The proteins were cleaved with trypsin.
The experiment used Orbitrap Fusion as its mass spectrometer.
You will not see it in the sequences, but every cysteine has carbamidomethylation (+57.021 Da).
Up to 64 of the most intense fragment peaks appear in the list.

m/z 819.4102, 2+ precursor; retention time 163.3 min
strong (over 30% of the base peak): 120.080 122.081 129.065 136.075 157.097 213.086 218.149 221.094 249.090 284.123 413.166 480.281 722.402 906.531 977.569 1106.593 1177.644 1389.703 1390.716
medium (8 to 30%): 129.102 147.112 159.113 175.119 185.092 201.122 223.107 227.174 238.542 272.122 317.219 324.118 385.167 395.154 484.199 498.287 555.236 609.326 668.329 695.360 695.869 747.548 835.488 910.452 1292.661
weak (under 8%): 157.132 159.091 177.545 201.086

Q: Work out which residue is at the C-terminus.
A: The residue is lysine (K).

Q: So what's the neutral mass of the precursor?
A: 1636.806 Da, which is the difference m/z − 1.00728 multiplied by 2.

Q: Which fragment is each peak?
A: {"a2": 221.094, "b2": 249.090, "y13 M+1": 1390.716, "y9": 977.569, "y13": 1389.703, "internal PDA": 284.123, "internal PD": 213.086, "imm(Y)": 136.075, "y11": 1177.644, "y10": 1106.593, "y4": 480.281, "y8": 906.531, "internal PDAE": 413.166, "y2": 218.149, "y6": 722.402, "y1": 147.112, "y1-H2O": 129.102, "b2-CH4SO": 185.092, "internal PDAEA": 484.199, "y5": 609.326, "y12": 1292.661, "internal PDAEAA": 555.236, "y7": 835.488, "y3": 317.219, "y13(2+)": 695.360, "internal AEA": 272.122, "y2-NH3": 201.122, "internal LL": 227.174, "internal AE": 201.086}

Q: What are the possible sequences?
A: M(ox)TPDAEAALLEYVAK
Match probability: 0.99
Next best: none found

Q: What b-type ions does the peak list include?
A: b2.

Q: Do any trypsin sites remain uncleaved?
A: Missed sites: 0.

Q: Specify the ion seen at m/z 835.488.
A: The annotation at m/z 835.488 is y7, which stands for the last 7 residues (LLEYVAK), charge 1+.